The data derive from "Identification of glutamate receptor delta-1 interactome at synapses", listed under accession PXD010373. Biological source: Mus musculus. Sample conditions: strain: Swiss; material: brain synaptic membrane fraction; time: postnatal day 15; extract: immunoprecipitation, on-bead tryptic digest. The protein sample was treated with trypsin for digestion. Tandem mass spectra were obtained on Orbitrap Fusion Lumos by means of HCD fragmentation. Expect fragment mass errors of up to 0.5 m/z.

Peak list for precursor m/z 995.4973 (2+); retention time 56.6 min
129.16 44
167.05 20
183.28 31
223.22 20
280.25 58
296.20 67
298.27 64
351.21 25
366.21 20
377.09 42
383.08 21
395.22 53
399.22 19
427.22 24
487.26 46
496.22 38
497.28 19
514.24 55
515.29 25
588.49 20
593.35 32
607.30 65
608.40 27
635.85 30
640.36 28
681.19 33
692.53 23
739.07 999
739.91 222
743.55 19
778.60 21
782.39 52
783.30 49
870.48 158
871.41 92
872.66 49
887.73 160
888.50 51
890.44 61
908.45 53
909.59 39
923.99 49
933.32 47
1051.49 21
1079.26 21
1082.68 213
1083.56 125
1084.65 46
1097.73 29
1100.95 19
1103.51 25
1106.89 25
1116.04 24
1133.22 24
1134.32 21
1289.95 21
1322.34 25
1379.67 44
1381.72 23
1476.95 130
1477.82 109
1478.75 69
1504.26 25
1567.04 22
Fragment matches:
487.26	y5
870.48	y10
1082.68	y12
1379.67	y15
1476.95	y16
739.07	y16++
782.39	y17++
887.73	y19++
427.22	b4
514.24	b5
908.45	b9
296.20	b3-H2O
496.22	b5-H2O
593.35	b6-H2O
890.44	b9-H2O
1103.51	b11-NH3
399.22	a4
515.29	b5 isotope
871.41	y10 isotope
909.59	b9 isotope
1083.56	y12 isotope
1477.82	y16 isotope
First choice: ESPLSPPTVPDPGGATPGSAR
Certainty: 90%
Mods: none
Chemical formula: C85H136N24O31
Intensity explained: 62%
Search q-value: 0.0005
Organism: Mus musculus
Neutral mass: 1988.980 Da
Residues whose order the peaks leave open: E1-S2, P3-L4, P7-V9, P10-D11, P12-T16, P17-R21